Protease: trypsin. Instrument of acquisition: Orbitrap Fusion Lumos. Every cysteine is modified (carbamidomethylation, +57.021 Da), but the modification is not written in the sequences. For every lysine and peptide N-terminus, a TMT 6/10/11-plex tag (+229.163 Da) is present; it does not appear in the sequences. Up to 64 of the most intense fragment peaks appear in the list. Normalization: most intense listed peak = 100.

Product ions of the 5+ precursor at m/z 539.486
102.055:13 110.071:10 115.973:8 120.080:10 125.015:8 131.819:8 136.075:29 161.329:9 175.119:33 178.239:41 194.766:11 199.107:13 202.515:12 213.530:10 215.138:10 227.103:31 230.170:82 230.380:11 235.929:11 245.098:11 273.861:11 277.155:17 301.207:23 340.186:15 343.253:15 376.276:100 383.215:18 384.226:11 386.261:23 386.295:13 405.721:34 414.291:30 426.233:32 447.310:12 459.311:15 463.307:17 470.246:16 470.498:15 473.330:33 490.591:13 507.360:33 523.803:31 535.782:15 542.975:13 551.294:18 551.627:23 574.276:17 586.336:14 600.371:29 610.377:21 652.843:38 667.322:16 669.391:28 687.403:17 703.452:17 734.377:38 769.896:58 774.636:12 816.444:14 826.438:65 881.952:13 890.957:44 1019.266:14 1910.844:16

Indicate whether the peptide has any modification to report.
None to report.

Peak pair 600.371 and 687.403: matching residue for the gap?
The match is serine (S): gap 87.032, residue mass 87.032.

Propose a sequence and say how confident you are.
{"AIWSEPELAYEEHRAHGVLTR": "near certain, 99%"}

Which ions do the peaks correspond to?
tag ion (230.170); y14^2 (826.438); y13^2 (769.896); y15^2 (890.957); y12^2 (734.377); y11^2 (652.843); y1 (175.119); y9^2 (523.803); b2 (414.291); immonium Y (136.075); b3 (600.371); b4-H2O (669.391); y14^3 13C (551.627); b1 (301.207); y14^3 (551.294); b4 (687.403); internal-PEL (340.186); b5 (816.444); immonium E (102.055); y15-H2O^2 (881.952); a2 (386.295); immonium H (110.071)